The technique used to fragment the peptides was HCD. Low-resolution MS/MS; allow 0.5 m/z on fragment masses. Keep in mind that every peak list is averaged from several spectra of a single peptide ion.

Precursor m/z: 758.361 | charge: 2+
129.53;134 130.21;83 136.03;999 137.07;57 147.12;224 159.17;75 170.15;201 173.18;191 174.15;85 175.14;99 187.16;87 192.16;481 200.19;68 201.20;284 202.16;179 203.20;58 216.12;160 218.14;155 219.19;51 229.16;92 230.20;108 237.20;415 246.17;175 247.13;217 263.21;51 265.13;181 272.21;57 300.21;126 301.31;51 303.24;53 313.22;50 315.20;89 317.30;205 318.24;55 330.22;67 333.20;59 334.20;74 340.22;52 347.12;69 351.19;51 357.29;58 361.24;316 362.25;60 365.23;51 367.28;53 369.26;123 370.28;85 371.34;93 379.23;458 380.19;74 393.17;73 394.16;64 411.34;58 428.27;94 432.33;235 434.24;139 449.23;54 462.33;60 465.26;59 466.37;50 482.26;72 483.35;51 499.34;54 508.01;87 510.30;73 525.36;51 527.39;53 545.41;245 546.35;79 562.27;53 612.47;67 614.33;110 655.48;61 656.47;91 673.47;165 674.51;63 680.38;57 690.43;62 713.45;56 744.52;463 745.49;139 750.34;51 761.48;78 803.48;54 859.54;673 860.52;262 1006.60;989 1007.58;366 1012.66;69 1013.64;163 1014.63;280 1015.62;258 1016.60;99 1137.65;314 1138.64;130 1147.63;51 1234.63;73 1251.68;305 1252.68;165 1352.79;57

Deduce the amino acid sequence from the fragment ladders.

Charge 2+ and m/z 758.361 put the neutral mass of the precursor at 1514.707 Da.

y ions, from the C-terminus, starting at water plus a proton (19.018):
y1 147.12: +128.10 = K/Q
y2 246.17: +99.05 = V
y3 317.30: +71.13 = A
y4 432.33: +115.03 = D
y5 545.41: +113.08 = L/I
y6 673.47: +128.06 = K/Q
y7 744.52: +71.05 = A
y8 859.54: +115.02 = D
y9 1006.60: +147.06 = F
y10 1137.65: +131.05 = M
y11 1251.68: +114.03 = N
Last y ion to whole peptide (MH+): 264.03 = a gap that could be T + Y

We read the b series from the N-terminus, starting from a proton (1.007):
b2 265.13: +264.12 = a gap that could be T + Y
b3 379.23: +114.10 = N
b4 510.30: +131.07 = M

Sequence with mass gaps: <264.12>NMFDA(K/Q)LDAV(K/Q). Each L may be isoleucine.

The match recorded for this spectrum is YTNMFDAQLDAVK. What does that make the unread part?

YT accounts for the 264.12 gap (calc. 264.111).
Total: 1514.708 Da calculated, 1514.707 Da from the precursor.

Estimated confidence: 99%
Labelled peaks: [(130.21, "y1-NH3"), (147.12, "y1"), (229.16, "y2-NH3"), (237.20, "a2"), (246.17, "y2"), (247.13, "b2-H2O"), (265.13, "b2"), (300.21, "y3-NH3"), (317.30, "y3"), (351.19, "a3"), (361.24, "b3-H2O"), (379.23, "b3"), (380.19, "b3 M+1"), (432.33, "y4"), (482.26, "a4"), (510.30, "b4"), (527.39, "y5-H2O"), (545.41, "y5"), (546.35, "y5 M+1"), (655.48, "y6-H2O"), (656.47, "y6-NH3"), (673.47, "y6"), (674.51, "y6 M+1"), (744.52, "y7"), (745.49, "y7 M+1"), (859.54, "y8"), (860.52, "y8 M+1"), (1006.60, "y9"), (1007.58, "y9 M+1"), (1137.65, "y10"), (1138.64, "y10 M+1"), (1234.63, "y11-NH3"), (1251.68, "y11"), (1252.68, "y11 M+1")]